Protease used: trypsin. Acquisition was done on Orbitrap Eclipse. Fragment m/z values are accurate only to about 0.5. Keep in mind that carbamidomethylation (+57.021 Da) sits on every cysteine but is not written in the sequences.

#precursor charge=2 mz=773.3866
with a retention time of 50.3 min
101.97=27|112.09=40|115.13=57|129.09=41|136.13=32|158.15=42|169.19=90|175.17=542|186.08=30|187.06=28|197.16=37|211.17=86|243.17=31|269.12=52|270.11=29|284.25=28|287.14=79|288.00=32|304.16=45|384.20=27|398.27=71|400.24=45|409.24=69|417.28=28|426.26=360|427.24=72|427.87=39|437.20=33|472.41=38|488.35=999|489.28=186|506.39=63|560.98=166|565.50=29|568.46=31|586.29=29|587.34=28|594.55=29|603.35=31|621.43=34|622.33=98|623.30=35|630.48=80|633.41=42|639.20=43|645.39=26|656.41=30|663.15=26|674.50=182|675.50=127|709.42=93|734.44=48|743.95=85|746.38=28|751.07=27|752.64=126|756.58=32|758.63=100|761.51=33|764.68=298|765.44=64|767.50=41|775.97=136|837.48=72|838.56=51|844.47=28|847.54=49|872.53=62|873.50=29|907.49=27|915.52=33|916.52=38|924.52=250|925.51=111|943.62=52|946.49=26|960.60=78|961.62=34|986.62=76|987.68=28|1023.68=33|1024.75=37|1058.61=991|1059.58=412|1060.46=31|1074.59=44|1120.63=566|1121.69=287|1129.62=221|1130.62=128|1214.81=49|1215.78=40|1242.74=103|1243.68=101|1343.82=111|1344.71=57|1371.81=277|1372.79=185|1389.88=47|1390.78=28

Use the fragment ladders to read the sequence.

Since the precursor at m/z 773.3866 has charge 2+, its neutral mass is 1544.759 Da.

y series from the C-terminal end, starting value H2O + H+ (19.018):
y1 175.17: +156.15 = R
y2 304.16: +128.99 = E
y3 417.28: +113.12 = L/I
y4 488.35: +71.07 = A
y5 603.35: +115.00 = D
y6 674.50: +71.15 = A
y7 837.48: +162.98 = Y
y8 924.52: +87.04 = S
y9 1023.68: +99.16 = V
y10 1120.63: +96.95 = P
The gap from the last y ion to the whole peptide (MH+) is 425.14, which corresponds to a gap (residues unknown)

Beginning at a proton (1.007), read the b ions from the N-terminus:
b(n) 112.09: +111.08 = a gap (residues unknown)
b(n) 426.26: +314.17 = a gap that fits K/Q + W (order open)
b(n) 622.33: +196.07 = a gap that fits P + V (order open)
b(n) 709.42: +87.09 = S
b(n) 872.53: +163.11 = Y
b(n) 943.62: +71.09 = A
b(n) 1058.61: +114.99 = D
b(n) 1129.62: +71.01 = A
b(n) 1242.74: +113.12 = L/I
b(n) 1371.81: +129.07 = E
Step from the final b ion to the whole peptide (MH+ - H2O): 155.95 = R

Result: [111.08][314.17]PVSYADALER, incomplete where a mass is shown. Each L may be isoleucine.

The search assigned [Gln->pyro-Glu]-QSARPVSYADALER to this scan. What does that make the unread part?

111.08 = [Gln->pyro-Glu]-Q (calculated 111.032)
314.17 = SAR (calculated 314.170)
Calculated mass 1544.758 Da; observed 1544.759 Da.

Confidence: firm, 99%
Fragment assignments:
b1 112.09
immonium Y 136.13
y1-NH3 158.15
y1 175.17
y2 304.16
a4 398.27
y3-NH3 400.24
b4-NH3 409.24
y3 417.28
b4 426.26
b4 iso1 427.24
y4 488.35
y4 iso1 489.28
b5-NH3 506.39
y10++ 560.98
y5 603.35
b6 622.33
b6 iso1 623.30
y6-H2O 656.41
y6 674.50
b7 709.42
precursor-H2O++ 764.68
y7 837.48
a8 844.47
b8 872.53
b8 iso1 873.50
y8-NH3 907.49
a9 915.52
y8 924.52
b9 943.62
y9 1023.68
b10 1058.61
b10 iso1 1059.58
y10 1120.63
y10 iso1 1121.69
b11 1129.62
b11 iso1 1130.62
b12 1242.74
b12 iso1 1243.68
b13 1371.81
b13 iso1 1372.79